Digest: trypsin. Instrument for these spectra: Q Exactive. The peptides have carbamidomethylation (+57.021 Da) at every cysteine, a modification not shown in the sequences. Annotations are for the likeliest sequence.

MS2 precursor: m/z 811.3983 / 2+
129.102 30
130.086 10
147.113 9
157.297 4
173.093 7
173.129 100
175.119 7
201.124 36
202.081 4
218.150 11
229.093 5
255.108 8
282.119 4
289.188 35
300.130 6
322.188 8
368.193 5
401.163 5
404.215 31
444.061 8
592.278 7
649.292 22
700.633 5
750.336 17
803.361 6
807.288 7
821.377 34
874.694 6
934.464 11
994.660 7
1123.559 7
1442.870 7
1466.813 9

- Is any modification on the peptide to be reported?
  Yes, it is modified: deamidation on N15.

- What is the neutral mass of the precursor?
  Taking the proton mass 1.00728 off the m/z and then multiplying by 2 gives 1620.782 Da.

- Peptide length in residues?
  18 amino acid residues.

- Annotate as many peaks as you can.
  147.113 → y1 +K
218.150 → y2 +A
289.188 → y3 +A
404.215 → y4 +N[Deamidated]
592.278 → y6 +GM
649.292 → y7 +G
750.336 → y8 +T
821.377 → y9 +A
934.464 → y10 +L
201.124 → b2 +SI
129.102 → y1-H2O
130.086 → y1-NH3
803.361 → y9-H2O
368.193 → b5-H2O
173.129 → a2
173.093 → int AT
202.081 → int NS
229.093 → int GGN
300.130 → int AGGN

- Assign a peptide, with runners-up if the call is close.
  #1 SIAGGNSTLATGGMN[Deamidated]AAK [99%]

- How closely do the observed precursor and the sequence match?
  A theoretical m/z of 811.3961 puts the error at +2.7 ppm.

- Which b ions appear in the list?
  b2.

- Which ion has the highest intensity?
  The peak at m/z 173.129 is the ion a2, which here means the first 2 residues (SI), charge 1+, minus CO.